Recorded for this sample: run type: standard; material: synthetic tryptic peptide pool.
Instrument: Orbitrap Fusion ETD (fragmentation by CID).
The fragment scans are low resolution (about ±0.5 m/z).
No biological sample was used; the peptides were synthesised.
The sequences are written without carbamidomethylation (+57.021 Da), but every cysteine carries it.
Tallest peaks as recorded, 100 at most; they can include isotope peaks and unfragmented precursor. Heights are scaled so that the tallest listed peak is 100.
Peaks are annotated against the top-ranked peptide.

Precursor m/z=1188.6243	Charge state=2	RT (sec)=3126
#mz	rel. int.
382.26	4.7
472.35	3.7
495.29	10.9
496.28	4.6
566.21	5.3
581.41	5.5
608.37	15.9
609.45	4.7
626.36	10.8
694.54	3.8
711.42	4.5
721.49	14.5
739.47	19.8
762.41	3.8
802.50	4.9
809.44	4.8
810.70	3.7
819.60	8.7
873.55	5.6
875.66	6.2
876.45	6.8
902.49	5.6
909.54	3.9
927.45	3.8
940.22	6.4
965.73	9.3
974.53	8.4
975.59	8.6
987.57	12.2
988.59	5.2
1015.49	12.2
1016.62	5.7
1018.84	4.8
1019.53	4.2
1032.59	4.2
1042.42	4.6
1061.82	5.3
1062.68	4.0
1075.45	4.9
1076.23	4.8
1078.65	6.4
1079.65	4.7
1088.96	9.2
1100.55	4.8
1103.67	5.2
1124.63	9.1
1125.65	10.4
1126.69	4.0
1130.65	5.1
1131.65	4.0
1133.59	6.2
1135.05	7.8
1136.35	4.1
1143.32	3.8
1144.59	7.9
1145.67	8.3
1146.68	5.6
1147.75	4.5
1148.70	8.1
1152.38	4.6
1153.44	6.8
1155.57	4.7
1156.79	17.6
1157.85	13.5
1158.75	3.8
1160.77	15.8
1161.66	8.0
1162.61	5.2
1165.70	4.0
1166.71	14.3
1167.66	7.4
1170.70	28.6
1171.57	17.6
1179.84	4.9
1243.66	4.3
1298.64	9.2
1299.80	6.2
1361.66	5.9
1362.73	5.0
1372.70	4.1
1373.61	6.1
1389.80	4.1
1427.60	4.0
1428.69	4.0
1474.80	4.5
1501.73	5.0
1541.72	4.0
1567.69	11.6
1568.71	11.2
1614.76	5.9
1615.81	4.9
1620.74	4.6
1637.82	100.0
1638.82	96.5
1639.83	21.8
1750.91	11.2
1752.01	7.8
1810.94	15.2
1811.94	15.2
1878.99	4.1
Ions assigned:
902.49,y8+
1015.49,y9+
1130.65,y10+
1243.66,y11+
1372.70,y12+
1501.73,y13+
1614.76,y14+
1810.94,y16+
974.53,y17++
1088.96,y19++
566.21,b5+
762.41,b7+
875.66,b8+
1133.59,b10+
1361.66,b12+
1474.80,b13+
965.73,y17-H2O++
1016.62,y9+ M+1
1131.65,y10+ M+1
1362.73,b12+ M+1
1615.81,y14+ M+1
1811.94,y16+ M+1
Best candidate: SLLDHPVLEELDLSQNLIGDR, probability 90%
Modifications: none; Calculated mass: 2375.2333 Da; Error: +0.3 ppm; Bonds covered: 10 of 20; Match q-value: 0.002; Observed mass: 2375.234 Da